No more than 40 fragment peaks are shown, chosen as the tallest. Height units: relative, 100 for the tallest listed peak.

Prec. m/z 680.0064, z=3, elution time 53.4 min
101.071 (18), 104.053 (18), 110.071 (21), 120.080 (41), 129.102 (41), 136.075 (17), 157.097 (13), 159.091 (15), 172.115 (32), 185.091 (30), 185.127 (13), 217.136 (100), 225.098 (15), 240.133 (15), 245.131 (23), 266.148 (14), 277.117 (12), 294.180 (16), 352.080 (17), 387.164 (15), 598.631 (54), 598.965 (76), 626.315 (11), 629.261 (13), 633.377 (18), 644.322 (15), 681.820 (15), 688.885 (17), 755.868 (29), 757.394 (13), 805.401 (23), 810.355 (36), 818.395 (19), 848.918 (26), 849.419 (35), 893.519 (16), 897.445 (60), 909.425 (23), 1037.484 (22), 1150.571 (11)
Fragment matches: 810.355 [y(7)], 909.425 [y(8)], 1037.484 [y(9)], 1150.571 [y(10)], 755.868 [y(14)^2], 805.401 [y(15)^2], 848.918 [y(16)^2], 897.445 [y(17)^2], 598.631 [y(17)^3], 245.131 [b(2)], 129.102 [y(1)-H2O], 217.136 [a(2)], 101.071 [Q immonium], 104.053 [M immonium], 598.965 [y(17)^3+i], 849.419 [y(16)^2+i]
Sequences that fit:
- MLPSVSTTAIQVSC[Carbamidomethyl]AGC[Carbamidomethyl]KK (0.90)
PTMs: carbamidomethylation on C14 and carbamidomethylation on C17
Elemental formula: C84H148N24O28S3
Theoretical neutral mass: 2037.0057 Da
Error: -4.1 ppm
Matched intensity: 59%
Bond coverage: 8 of 18
From protein: Zinc finger MYM-type protein 1 (ZMYM1, Q5SVZ6)
Taxon: Homo sapiens
Measured neutral mass: 2036.997 Da

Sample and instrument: Derived from Homo sapiens. Sample conditions: extract: whole proteome; method: triplex SILAC (light/medium/heavy), basic reversed-phase fractionation, Q Exactive; silac mix: light lenalidomide 1 uM, medium lenalidomide 10 uM, heavy DMSO; fraction: 17. The protein sample was treated with trypsin for digestion. The method of fragmentation was HCD.